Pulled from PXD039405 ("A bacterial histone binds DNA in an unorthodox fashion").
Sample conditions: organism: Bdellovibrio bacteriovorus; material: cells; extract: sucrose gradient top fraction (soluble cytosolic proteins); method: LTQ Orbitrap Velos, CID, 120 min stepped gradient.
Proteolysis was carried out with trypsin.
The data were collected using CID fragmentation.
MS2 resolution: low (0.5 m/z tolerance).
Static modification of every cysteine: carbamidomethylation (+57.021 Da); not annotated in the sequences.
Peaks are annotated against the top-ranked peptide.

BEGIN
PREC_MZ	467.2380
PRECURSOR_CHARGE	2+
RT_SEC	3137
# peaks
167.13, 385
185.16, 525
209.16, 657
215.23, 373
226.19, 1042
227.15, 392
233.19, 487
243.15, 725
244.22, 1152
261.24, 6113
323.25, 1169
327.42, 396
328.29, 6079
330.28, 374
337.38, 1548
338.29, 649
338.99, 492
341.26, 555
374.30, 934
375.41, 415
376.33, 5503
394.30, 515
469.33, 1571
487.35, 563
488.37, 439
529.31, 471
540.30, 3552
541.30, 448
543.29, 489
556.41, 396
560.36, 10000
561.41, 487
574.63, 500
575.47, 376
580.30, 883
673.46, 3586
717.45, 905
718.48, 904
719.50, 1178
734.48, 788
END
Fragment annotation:
- 376.33: y3
- 560.36: y5
- 673.46: y6
- 337.38: y6²⁺
- 374.30: b3
- 487.35: b4
- 244.22: y2-NH3
- 543.29: y5-NH3
- 328.29: y6-H2O²⁺
- 469.33: b4-H2O
- 540.30: b5-H2O
- 233.19: a2
- 261.24: y2 or b2
- 541.30: b5-H2O+i
- 561.41: y5+i
Interpretation: EMIIADNK, 99%
Theoretical neutral mass: 932.4637 Da
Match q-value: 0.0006
Measured neutral mass: 932.461 Da
Order not fixed by the main ion series: E1-M2, D6-K8